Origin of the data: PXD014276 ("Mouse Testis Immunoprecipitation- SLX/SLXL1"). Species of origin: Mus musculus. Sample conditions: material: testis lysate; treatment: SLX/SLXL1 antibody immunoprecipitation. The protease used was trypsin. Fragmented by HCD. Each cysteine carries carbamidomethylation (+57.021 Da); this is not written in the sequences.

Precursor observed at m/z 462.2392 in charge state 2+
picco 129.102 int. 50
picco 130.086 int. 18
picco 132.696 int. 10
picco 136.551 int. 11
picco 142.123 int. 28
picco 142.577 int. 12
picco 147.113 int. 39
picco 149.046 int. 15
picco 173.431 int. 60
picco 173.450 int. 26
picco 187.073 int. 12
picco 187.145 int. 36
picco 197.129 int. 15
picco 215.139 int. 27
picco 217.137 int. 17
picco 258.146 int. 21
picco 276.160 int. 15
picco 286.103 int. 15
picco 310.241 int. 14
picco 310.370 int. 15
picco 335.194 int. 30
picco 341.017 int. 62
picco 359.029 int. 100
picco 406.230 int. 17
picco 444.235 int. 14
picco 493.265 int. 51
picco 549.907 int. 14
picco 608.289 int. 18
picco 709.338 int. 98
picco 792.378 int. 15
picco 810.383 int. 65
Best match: ITTDSASTK 99%
Chemical formula: C37H66N10O17 | Error: +3.4 ppm | Explained intensity: 51% | Bonds covered: 7 of 8 | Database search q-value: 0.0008
Ions assigned: 129.102: y1-H2O | 130.086: y1-NH3 | 147.113: y1 | 187.145: a2 | 197.129: b2-H2O | 215.139: b2 | 335.194: y3 | 406.230: y4 | 493.265: y5 | 608.289: y6 | 709.338: y7 | 792.378: y8-H2O | 810.383: y8